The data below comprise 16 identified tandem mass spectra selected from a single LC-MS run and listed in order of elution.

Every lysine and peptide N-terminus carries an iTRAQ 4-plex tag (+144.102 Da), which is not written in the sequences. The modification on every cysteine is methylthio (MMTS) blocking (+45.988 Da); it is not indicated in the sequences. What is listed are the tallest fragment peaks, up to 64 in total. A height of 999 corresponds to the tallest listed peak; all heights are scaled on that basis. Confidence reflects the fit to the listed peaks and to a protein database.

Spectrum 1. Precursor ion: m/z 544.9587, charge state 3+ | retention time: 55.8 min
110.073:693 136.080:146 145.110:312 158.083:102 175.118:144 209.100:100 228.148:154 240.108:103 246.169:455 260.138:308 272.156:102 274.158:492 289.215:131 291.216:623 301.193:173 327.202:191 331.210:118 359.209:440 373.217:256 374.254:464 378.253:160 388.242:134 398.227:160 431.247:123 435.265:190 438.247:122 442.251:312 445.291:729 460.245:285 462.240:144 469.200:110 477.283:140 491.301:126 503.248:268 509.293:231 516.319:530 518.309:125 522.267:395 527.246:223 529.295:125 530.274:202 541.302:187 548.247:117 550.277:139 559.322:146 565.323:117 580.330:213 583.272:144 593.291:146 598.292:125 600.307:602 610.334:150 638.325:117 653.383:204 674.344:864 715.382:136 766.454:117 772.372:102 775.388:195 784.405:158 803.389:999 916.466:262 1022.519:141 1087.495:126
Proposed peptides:
1) EVSVDEIHAAM(ox)K (near certain)
Theoretical neutral mass: 1631.8432 Da
Explained intensity: 40%
Matched peaks: 291.22 y1 +K; 438.25 y2 +M(ox); 509.29 y3 +A; 580.33 y4 +A; 373.22 b2 +EV; 460.25 b3 +S; 559.32 b4 +V; 674.34 b5 +D; 803.39 b6 +E; 916.47 b7 +I; 445.29 y3-64; 653.38 y5-64; 541.30 b4-18; 775.39 a6; 110.07 immonium H; 145.11 tag ion

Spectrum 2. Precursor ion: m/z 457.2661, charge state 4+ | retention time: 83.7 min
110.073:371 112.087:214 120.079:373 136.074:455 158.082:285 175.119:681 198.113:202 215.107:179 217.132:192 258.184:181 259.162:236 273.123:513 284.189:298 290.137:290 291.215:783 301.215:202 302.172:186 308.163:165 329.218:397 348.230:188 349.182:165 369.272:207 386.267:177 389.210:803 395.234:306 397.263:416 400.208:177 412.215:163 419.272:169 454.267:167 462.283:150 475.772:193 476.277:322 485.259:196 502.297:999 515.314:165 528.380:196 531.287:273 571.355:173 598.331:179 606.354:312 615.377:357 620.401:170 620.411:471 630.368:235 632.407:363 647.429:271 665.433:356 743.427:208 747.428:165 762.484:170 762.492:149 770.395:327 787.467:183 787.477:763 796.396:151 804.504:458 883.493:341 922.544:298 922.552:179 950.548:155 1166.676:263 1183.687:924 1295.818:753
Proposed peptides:
1) RLPHRYPFLLVDR (near certain)
Theoretical neutral mass: 1825.0597 Da
Explained intensity: 36%
Protein: 3-hydroxyacyl-[acyl-carrier-protein] dehydratase FabZ (fabZ, A0A2W1KIX4)
Location: 12-24
Matched peaks: 175.12 y1 +R; 389.21 y3 +VD; 502.30 y4 +L; 615.38 y5 +L; 301.22 b1 +R; 804.50 b5; 606.35 b8^2 +YPF; 273.12 y2-17; 397.26 b2-17; 787.48 b5-17; 950.55 b6-17; 475.77 b6-17^2; 110.07 immonium H; 112.09 immonium R-17; 120.08 immonium F; 136.07 immonium Y

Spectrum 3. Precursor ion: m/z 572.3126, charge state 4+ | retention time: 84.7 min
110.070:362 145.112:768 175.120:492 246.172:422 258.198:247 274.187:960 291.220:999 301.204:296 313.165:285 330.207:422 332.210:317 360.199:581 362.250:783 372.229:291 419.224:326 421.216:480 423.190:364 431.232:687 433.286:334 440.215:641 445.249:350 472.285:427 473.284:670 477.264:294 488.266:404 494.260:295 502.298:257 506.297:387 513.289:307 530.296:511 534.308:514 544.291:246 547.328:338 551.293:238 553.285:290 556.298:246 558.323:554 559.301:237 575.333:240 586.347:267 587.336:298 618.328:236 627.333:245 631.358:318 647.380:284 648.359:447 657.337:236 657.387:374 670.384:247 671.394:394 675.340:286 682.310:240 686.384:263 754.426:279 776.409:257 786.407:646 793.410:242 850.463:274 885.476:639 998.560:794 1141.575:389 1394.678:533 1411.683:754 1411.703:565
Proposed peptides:
1) SGAAVTSDTVWNLKQPPAR (very likely)
Theoretical neutral mass: 2285.2372 Da
Explained intensity: 13%
Matched peaks: 175.12 y1 +R; 360.20 b3 +SGA; 431.23 b4 +A; 530.30 b5 +V; 631.36 b6 +T; 551.29 y5-17; 776.41 y12-17^2; 332.21 a3

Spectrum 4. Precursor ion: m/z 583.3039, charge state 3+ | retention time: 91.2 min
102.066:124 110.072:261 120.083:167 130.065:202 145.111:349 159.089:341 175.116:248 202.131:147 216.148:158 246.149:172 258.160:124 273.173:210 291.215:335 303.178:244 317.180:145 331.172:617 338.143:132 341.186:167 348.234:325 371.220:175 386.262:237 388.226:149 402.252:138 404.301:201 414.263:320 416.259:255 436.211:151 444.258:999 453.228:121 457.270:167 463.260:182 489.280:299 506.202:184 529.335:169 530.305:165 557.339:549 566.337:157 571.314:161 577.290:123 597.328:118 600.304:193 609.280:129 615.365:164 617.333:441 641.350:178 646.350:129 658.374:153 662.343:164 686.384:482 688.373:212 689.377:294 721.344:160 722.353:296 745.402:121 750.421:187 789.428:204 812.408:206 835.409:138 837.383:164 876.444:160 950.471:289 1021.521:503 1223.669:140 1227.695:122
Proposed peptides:
1) GEILEWSTAQTAAAR (near certain)
Theoretical neutral mass: 1746.9022 Da
Explained intensity: 40%
Protein: Small ribosomal subunit protein uS3 (rpsC, A0A2W1K6P6)
Location: 204-218
Matched peaks: 175.12 y1 +R; 388.23 y4 +AAA; 489.28 y5 +T; 617.33 y6 +Q; 688.37 y7 +A; 789.43 y8 +T; 876.44 y9 +S; 202.13 b1 +G; 331.17 b2 +E; 444.26 b3 +I; 557.34 b4 +L; 686.38 b5 +E; 600.30 y6-17; 303.18 a2; 416.26 a3; 159.09 immonium W; 145.11 tag ion

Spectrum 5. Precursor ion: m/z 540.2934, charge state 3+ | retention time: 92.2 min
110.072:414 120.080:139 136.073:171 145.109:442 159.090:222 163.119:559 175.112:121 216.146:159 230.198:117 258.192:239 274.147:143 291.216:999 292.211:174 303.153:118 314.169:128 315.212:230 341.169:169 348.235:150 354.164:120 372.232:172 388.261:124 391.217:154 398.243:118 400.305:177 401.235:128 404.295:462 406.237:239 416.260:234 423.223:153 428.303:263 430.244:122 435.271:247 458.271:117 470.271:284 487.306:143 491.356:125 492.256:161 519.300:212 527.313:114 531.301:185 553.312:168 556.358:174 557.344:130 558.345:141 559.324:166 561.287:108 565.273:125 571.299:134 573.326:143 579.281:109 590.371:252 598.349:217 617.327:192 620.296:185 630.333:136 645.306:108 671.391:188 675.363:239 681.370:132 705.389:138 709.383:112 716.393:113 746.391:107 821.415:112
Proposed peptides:
1) IGILGM(ox)GTVGQGTVR (very likely)
Theoretical neutral mass: 1617.8994 Da
Explained intensity: 15%
Protein: Homoserine dehydrogenase (DN052_05875, A0A2W1KJ88)
Location: 10-24
Matched peaks: 617.33 y6; 716.39 y7 +V; 681.37 y14^2; 258.19 b1 +I; 315.21 b2 +G; 428.30 b3 +I; 230.20 a1; 400.31 a3; 145.11 tag ion

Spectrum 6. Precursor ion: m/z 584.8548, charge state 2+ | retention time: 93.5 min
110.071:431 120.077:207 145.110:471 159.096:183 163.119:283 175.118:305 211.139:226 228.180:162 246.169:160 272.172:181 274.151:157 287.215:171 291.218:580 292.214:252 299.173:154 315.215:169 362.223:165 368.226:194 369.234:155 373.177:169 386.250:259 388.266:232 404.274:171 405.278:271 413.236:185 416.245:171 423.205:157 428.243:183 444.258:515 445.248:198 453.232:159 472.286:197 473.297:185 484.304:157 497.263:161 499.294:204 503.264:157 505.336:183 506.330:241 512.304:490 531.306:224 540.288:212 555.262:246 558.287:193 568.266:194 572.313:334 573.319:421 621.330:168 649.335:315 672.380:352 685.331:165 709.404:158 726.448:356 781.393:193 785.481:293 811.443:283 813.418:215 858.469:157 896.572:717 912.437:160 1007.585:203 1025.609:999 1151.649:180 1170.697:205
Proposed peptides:
1) EGLQVLPLR (very likely)
Theoretical neutral mass: 1167.7097 Da
Explained intensity: 12%
Protein: Protoporphyrinogen oxidase (hemG, A0A2W1KTA8)
Location: 212-220
Matched peaks: 175.12 y1 +R; 274.15 b1 +E; 444.26 b3 +GL; 572.31 b4 +Q; 368.23 y3-17; 145.11 tag ion

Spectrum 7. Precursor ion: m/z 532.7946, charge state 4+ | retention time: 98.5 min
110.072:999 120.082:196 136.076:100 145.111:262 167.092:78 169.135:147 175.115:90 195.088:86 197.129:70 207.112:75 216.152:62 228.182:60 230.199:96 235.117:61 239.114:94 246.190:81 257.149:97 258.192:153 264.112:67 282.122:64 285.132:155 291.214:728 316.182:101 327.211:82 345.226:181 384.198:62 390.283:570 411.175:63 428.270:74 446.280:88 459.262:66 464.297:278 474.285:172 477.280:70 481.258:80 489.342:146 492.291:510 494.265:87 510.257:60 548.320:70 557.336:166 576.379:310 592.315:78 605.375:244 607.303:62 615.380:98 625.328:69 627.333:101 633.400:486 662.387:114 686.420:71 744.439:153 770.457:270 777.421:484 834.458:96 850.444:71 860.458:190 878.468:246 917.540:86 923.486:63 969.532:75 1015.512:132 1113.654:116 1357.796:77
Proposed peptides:
1) ISFIGDTHPVFHGSVVK (near certain)
Theoretical neutral mass: 2127.1720 Da
Explained intensity: 75%
Matched peaks: 291.21 y1 +K; 390.28 y2 +V; 489.34 y3 +V; 576.38 y4 +S; 633.40 y5 +G; 770.46 y6 +H; 917.54 y7 +F; 459.26 y7^2; 1113.65 y9 +PV; 557.34 y9^2; 258.19 b1 +I; 345.23 b2 +S; 492.29 b3 +F; 605.38 b4 +I; 662.39 b5 +G; 777.42 b6 +D; 878.47 b7 +T; 1015.51 b8 +H; 615.38 y5-18; 548.32 y9-18^2; 327.21 b2-18; 474.29 b3-18; 860.46 b7-18; 230.20 a1; 464.30 a3; 167.09 int(HG-28); 195.09 int(HG); 197.13 int(PV); 235.12 int(HP); 239.11 int(TH); 285.13 int(FH); 384.20 int(VFH); 110.07 immonium H; 120.08 immonium F

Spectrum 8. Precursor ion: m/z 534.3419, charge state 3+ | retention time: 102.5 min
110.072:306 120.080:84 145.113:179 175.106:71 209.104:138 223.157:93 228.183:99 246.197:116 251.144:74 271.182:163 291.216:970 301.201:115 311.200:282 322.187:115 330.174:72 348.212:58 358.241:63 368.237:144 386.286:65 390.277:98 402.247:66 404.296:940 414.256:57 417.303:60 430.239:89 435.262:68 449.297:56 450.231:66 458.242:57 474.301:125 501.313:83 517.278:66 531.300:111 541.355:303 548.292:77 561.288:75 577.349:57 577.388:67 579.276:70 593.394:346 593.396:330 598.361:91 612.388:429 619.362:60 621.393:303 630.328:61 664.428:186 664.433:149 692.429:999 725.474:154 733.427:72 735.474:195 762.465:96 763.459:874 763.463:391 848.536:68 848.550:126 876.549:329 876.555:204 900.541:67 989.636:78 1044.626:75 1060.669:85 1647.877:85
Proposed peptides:
1) KGFAALIAHLK (near certain)
Theoretical neutral mass: 1600.0190 Da
Explained intensity: 58%
Protein: Hopanoid biosynthesis protein HpnM (DN052_15240, A0A2W1KL00)
Location: 199-209
Matched peaks: 291.22 y1 +K; 404.30 y2 +L; 541.36 y3 +H; 271.18 y3^2; 612.39 y4 +A; 725.47 y5 +I; 417.30 b1 +K; 621.39 b3 +GF; 311.20 b3^2; 692.43 b4 +A; 763.46 b5 +A; 876.56 b6 +L; 989.64 b7 +I; 1060.67 b8 +A; 386.29 y2-18; 593.40 a3; 664.43 a4; 735.47 a5; 848.55 a6; 322.19 int(IAH); 110.07 immonium H; 120.08 immonium F

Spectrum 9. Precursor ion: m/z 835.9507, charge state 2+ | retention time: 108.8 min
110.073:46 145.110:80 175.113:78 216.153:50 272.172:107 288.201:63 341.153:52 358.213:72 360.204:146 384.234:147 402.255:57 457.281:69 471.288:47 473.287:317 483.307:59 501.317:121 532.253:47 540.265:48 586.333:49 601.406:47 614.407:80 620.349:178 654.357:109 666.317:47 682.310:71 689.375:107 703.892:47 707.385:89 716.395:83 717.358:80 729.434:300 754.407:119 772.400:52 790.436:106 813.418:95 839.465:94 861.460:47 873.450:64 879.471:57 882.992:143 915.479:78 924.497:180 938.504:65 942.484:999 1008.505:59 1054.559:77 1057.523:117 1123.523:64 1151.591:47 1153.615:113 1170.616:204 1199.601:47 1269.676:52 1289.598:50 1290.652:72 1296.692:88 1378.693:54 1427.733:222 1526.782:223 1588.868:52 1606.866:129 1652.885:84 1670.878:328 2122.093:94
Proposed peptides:
1) VGTVLDPELEGELR (near certain)
Theoretical neutral mass: 1669.9009 Da
Explained intensity: 38%
Protein: Cell division protein FtsZ (ftsZ, A0A2W1KUG3)
Location: 295-308
Matched peaks: 288.20 y2 +LR; 716.40 y6; 942.48 y8 +PE; 1057.52 y9 +D; 1170.62 y10 +L; 1269.68 y11 +V; 1427.73 y13 +GT; 501.32 b4; 614.41 b5 +L; 729.43 b6 +D; 924.50 y8-18; 384.23 b3-18; 483.31 b4-18; 145.11 tag ion

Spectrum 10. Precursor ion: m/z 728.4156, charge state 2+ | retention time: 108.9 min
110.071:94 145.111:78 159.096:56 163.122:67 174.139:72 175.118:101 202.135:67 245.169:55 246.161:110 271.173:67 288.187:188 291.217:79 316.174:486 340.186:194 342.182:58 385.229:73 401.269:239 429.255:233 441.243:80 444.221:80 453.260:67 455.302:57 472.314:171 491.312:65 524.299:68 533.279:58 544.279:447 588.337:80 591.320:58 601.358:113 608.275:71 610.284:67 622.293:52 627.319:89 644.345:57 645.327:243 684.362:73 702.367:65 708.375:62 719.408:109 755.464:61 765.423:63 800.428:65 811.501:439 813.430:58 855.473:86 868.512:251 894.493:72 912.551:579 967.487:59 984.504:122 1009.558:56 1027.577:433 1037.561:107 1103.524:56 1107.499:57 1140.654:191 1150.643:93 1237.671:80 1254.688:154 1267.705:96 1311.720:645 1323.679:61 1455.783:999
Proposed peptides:
1) GNIDTPLELAIR (near certain)
Theoretical neutral mass: 1454.8215 Da
Explained intensity: 53%
Protein: Probable phosphoketolase (DN052_15535, A0A2W1KBL6)
Location: 742-753
Matched peaks: 175.12 y1 +R; 472.31 y4 +LAI; 601.36 y5 +E; 811.50 y7 +PL; 912.55 y8 +T; 1027.58 y9 +D; 1140.65 y10 +I; 1254.69 y11 +N; 202.14 b1 +G; 316.17 b2 +N; 429.26 b3 +I; 544.28 b4 +D; 645.33 b5 +T; 855.47 b7 +PL; 984.50 b8 +E; 271.17 y2-17; 455.30 y4-17; 1009.56 y9-18; 1237.67 y11-17; 627.32 b5-18; 967.49 b8-17; 1150.64 b10-18; 174.14 a1; 401.27 a3; 719.41 prec-18^2; 340.19 int(PLE)

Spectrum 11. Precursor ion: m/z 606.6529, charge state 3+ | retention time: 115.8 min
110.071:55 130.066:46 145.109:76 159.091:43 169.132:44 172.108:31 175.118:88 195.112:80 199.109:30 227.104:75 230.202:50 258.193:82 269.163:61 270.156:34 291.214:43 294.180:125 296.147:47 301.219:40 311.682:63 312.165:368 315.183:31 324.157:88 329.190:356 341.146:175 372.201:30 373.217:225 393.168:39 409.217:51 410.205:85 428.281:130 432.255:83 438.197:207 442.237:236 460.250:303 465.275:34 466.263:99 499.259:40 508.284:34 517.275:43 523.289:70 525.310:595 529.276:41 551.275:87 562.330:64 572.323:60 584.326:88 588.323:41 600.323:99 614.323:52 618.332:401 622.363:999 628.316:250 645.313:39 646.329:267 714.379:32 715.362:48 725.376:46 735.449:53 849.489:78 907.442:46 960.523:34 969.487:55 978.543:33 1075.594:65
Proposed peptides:
1) LDSWPPENLPPVPGR (near certain)
Theoretical neutral mass: 1816.9594 Da
Explained intensity: 75%
Protein: DNA-directed RNA polymerase subunit alpha (rpoA, A0A2W1K6M9)
Location: 316-330
Matched peaks: 175.12 y1 +R; 329.19 y3 +PG; 525.31 y5 +PV; 622.36 y6 +P; 311.68 y6^2; 735.45 y7 +L; 849.49 y8 +N; 978.54 y9 +E; 1075.59 y10 +P; 258.19 b1 +L; 373.22 b2 +D; 460.25 b3 +S; 646.33 b4 +W; 969.49 b7 +PPE; 312.17 y3-17; 508.28 y5-17; 960.52 y9-18; 714.38 y13-18^2; 442.24 b3-18; 628.32 b4-18; 725.38 b5-18; 230.20 a1; 432.26 a3; 618.33 a4; 195.11 int(PP); 294.18 int(PPV); 324.16 int(PPE); 341.15 int(PEN); 438.20 int(PPEN); 159.09 immonium W; 145.11 tag ion

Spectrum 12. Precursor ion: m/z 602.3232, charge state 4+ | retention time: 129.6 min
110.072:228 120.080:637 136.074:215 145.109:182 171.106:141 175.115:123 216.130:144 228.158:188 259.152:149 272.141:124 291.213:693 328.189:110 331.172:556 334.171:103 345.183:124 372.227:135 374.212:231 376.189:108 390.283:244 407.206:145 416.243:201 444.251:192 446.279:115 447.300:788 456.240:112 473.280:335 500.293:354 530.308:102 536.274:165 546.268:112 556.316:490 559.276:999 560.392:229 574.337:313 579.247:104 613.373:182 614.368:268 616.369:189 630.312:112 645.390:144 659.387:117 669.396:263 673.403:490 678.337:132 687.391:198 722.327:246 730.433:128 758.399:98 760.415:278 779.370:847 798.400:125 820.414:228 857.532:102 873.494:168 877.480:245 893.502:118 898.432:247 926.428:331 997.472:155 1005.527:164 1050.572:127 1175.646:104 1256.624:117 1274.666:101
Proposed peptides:
1) ADIDYGFAEANTTYGIIGVK (very likely)
Theoretical neutral mass: 2405.2358 Da
Explained intensity: 42%
Protein: Small ribosomal subunit protein uS3 (rpsC, A0A2W1K6P6)
Location: 179-198
Matched peaks: 291.21 y1 +K; 390.28 y2 +V; 447.30 y3 +G; 560.39 y4 +I; 331.17 b2 +AD; 444.25 b3 +I; 559.28 b4 +D; 779.37 b6 +YG; 926.43 b7 +F; 997.47 b8 +A; 898.43 a7; 120.08 immonium F; 136.07 immonium Y; 145.11 tag ion

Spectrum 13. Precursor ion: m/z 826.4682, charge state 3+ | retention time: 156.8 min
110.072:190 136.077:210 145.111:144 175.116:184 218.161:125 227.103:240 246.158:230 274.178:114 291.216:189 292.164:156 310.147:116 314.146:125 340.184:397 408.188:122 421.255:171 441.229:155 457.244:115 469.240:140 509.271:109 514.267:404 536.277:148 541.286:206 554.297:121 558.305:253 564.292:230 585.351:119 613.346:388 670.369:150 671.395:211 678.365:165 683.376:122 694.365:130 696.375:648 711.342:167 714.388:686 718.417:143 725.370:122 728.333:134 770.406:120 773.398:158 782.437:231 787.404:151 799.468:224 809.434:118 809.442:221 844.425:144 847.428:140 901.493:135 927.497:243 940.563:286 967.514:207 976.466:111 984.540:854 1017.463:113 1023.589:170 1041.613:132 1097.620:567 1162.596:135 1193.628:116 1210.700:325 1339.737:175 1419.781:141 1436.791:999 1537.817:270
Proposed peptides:
1) TPNGVTLITPELLGQQLHFVR (near certain)
Theoretical neutral mass: 2476.3924 Da
Explained intensity: 66%
Protein: Glucose-1-phosphate adenylyltransferase (glgC, A0A179BBB7)
Location: 415-435
Matched peaks: 175.12 y1 +R; 421.26 y3 +FV; 558.31 y4 +H; 671.40 y5 +L; 799.47 y6 +Q; 984.54 y8 +GQ; 1097.62 y9 +L; 1210.70 y10 +L; 1339.74 y11 +E; 670.37 y11^2; 1436.79 y12 +P; 246.16 b1 +T; 457.24 b3 +PN; 514.27 b4 +G; 613.35 b5 +V; 714.39 b6 +T; 940.56 b8 +LI; 1041.61 b9 +T; 541.29 y4-17; 782.44 y6-17; 967.51 y8-17; 1419.78 y12-17; 696.38 b6-18; 1023.59 b9-18; 218.16 a1; 227.10 int(PE); 314.15 int(GQQ); 340.18 int(PEL); 441.23 int(ITPE); 469.24 int(PNGVT); 110.07 immonium H; 145.11 tag ion

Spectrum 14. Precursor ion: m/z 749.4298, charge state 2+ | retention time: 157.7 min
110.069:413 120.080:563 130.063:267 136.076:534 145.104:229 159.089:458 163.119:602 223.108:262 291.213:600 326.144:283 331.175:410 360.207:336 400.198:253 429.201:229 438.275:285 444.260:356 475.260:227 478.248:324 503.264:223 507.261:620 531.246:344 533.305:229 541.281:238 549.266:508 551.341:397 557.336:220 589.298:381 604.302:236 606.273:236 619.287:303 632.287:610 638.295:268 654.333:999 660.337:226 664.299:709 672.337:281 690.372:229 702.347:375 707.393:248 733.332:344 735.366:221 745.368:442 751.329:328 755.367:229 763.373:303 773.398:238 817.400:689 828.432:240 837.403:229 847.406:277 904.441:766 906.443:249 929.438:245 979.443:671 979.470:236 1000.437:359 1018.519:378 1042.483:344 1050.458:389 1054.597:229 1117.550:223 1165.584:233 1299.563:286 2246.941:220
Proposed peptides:
1) DLAIIADWIAPR (very likely)
Theoretical neutral mass: 1496.8473 Da
Explained intensity: 5%
Protein: Methionine biosynthesis protein MetW (metW, A0A2W1KK23)
Location: 6-17
Matched peaks: 828.43 y7; 1054.60 y9 +II; 444.26 b3 +DLA; 557.34 b4 +I

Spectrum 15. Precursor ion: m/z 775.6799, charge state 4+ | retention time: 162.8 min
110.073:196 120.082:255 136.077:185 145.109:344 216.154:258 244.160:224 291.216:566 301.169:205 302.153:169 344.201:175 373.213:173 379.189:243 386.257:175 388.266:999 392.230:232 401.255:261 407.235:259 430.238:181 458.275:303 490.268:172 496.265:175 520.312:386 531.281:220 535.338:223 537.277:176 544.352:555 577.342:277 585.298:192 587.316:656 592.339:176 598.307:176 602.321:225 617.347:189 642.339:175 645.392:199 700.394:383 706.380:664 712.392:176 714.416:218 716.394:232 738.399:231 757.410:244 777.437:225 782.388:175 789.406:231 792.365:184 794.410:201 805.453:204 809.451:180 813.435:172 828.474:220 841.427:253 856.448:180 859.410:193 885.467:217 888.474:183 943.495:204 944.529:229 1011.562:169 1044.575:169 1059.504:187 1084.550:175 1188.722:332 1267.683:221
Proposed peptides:
1) AIEELGQQTLAIFRHEEGVAEVFPK (very likely)
Theoretical neutral mass: 3098.6644 Da
Explained intensity: 27%
Protein: Aspartate-semialdehyde dehydrogenase (asd, A0A2W1K020)
Location: 169-193
Matched peaks: 291.22 y1 +K; 388.27 y2 +P; 535.34 y3 +F; 458.28 b3 +AIE; 587.32 b4 +E; 700.39 b5 +L; 757.41 b6 +G; 885.47 b7 +Q; 110.07 immonium H; 120.08 immonium F; 145.11 tag ion

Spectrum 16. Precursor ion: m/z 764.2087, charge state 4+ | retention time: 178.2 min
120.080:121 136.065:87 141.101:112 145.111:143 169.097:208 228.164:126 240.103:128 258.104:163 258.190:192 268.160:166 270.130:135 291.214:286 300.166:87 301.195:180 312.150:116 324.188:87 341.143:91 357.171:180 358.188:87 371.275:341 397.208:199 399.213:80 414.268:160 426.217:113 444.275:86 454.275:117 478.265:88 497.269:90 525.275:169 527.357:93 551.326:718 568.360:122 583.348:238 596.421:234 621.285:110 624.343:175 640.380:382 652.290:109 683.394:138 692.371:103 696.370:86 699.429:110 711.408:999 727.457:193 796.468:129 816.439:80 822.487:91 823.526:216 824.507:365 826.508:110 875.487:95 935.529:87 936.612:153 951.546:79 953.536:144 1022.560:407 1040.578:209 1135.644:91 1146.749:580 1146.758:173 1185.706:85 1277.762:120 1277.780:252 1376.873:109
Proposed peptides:
1) LLPDGALESLPAVEQVMPILKPYK (very likely)
Theoretical neutral mass: 3052.7612 Da
Explained intensity: 58%
Protein: 3-deoxy-7-phosphoheptulonate synthase (aroF, A0A2W1K5J3)
Location: 47-70
Matched peaks: 291.21 y1 +K; 454.28 y2 +Y; 551.33 y3 +P; 823.53 y4 +K; 936.61 y5 +L; 1146.75 y7 +PI; 1277.78 y8 +M; 1376.87 y9 +V; 258.19 b1 +L; 371.28 b2 +L; 583.35 b4 +PD; 640.38 b5 +G; 711.41 b6 +A; 824.51 b7 +L; 953.54 b8 +E; 1040.58 b9 +S; 935.53 b8-18; 1022.56 b9-18; 1135.64 b10-18; 141.10 int(PA-28); 169.10 int(PA); 341.14 int(PDGA); 397.21 int(PAVE); 596.42 int(PILK)

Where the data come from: The sample comes from Acidithiobacillus ferrooxidans ATCC 53993. The sample: strain: ATCC 53993; material: cells; itraq mix: control (114), adapted to 100 mM CdSO4 (115), 60 min shock in 75 mM CdSO4 (116). Digested with trypsin. The mass spectrometer used for acquisition was TripleTOF 5600.